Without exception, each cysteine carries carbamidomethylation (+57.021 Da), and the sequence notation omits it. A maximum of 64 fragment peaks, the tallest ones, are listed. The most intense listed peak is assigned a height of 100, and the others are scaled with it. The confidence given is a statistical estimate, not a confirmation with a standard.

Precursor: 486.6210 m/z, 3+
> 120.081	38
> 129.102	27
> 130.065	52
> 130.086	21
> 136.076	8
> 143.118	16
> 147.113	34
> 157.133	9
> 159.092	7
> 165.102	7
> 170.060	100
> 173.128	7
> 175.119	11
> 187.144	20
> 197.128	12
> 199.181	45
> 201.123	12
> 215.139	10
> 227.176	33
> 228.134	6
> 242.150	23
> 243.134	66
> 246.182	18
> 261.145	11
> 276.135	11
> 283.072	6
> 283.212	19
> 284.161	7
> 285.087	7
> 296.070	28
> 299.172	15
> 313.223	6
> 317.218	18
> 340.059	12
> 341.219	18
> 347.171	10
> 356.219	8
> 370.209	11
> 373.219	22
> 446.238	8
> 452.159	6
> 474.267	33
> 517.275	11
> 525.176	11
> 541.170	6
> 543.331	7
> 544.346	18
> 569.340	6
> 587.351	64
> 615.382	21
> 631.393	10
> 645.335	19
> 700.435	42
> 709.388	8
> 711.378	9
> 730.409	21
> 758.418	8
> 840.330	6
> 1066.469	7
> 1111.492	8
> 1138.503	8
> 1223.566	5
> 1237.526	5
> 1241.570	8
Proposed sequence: FQAVQALILTPTR
How sure: almost certain, 99%
Mods: none
Molecular formula: C67H112N18O18
Calculated mass: 1456.8402 Da
Bond coverage: 9 of 12
Stretches of unproven order: F1-Q2, Q5-A6, P11-T12
Annotated peaks: 120.081 is imm(F); 175.119 is y1; 276.135 is b2; 299.172 is int(QAV); 347.171 is b3; 370.209 is int(AVQA); 373.219 is y3; 446.238 is b4; 474.267 is y4; 569.340 is y5-18; 587.351 is y5; 645.335 is b6; 700.435 is y6; 758.418 is b7

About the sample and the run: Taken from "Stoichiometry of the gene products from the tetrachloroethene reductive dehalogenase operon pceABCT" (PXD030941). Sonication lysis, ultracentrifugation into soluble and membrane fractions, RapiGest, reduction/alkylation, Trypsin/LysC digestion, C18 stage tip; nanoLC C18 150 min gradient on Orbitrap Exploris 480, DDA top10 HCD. The proteins had been digested by trypsin. Measurements were performed with Orbitrap Exploris 480 as the instrument.